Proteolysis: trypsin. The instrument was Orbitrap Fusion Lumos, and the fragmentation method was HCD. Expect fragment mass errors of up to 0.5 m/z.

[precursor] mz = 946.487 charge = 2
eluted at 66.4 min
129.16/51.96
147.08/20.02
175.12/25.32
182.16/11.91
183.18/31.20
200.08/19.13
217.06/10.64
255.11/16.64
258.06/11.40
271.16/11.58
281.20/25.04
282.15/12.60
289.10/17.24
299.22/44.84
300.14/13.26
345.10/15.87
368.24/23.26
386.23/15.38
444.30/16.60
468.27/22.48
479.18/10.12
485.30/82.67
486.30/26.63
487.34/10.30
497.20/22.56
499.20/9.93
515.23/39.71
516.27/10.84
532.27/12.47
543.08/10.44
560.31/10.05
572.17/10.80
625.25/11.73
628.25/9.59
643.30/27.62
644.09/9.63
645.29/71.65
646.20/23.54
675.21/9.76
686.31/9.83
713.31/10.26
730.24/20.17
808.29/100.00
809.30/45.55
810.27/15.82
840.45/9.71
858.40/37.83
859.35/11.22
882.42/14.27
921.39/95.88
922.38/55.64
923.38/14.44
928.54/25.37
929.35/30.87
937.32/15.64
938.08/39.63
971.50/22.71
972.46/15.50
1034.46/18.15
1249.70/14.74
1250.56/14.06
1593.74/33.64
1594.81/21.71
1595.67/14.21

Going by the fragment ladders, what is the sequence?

The uncharged mass of the precursor at m/z 946.487 (2+) is 1890.959 Da.

y-ion series, C-terminus onward, starting at 19.018 (water plus a proton):
y1 175.12: +156.10 = R
y2 289.10: +113.98 = N
y4 485.30: +196.20 = perhaps P + V (order unknown)
y5 645.29: +159.99 = C(+57.02)
y6 808.29: +163.00 = Y
y7 921.39: +113.10 = L/I
y8 1034.46: +113.07 = L/I
y? 1249.70: +215.24 = perhaps K/Q + S, or N + T (order unknown)
y? 1593.74: +344.04 = an unread stretch
Difference between MH+ and the last y ion: 298.23 = an unread stretch

b ions, from the N-terminus, starting at a proton (1.007):
b2 200.08: +199.07 = perhaps A + K/Q (order unknown)
b3 299.22: +99.14 = V
b4 386.23: +87.01 = S
b5 515.23: +129.00 = E
b6 643.30: +128.07 = K/Q
b7 730.24: +86.94 = S
b? 858.40: +128.16 = perhaps K/Q, or A + G (order unknown)
b? 971.50: +113.10 = L/I

Sequence with mass gaps: <gap 199.07>VSE(K/Q)S<gap 128.16>LLYC[+57.0215]<gap 196.20>NR. Read L as L or I.

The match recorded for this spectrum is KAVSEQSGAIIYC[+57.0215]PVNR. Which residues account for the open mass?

Gap 199.07 -> KA (199.132)
Gap 128.16 -> GA (128.059)
Gap 196.20 -> PV (196.121)
The whole peptide comes to 1890.962 Da, against 1890.959 measured.

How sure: near certain
Fragment ions: 175.12 [y1], 182.16 [b2-H2O], 183.18 [b2-NH3], 200.08 [b2], 271.16 [a3 or y2-H2O], 281.20 [b3-H2O], 289.10 [y2], 299.22 [b3], 368.24 [b4-H2O], 386.23 [b4], 468.27 [y4-NH3], 485.30 [y4], 486.30 [y4 isotope], 497.20 [b5-H2O], 515.23 [b5], 516.27 [b5 isotope], 625.25 [b6-H2O or y11++], 628.25 [y5-NH3], 643.30 [b6], 645.29 [y5], 646.20 [y5 isotope], 713.31 [b7-NH3], 730.24 [b7], 808.29 [y6], 809.30 [y6 isotope], 840.45 [b9-H2O], 858.40 [b9], 859.35 [b9 isotope], 882.42 [y16++], 921.39 [y7], 922.38 [y7 isotope], 937.32 [prec-H2O++], 971.50 [b10], 972.46 [b10 isotope], 1034.46 [y8], 1249.70 [y11], 1250.56 [y11 isotope], 1593.74 [y14], 1594.81 [y14 isotope]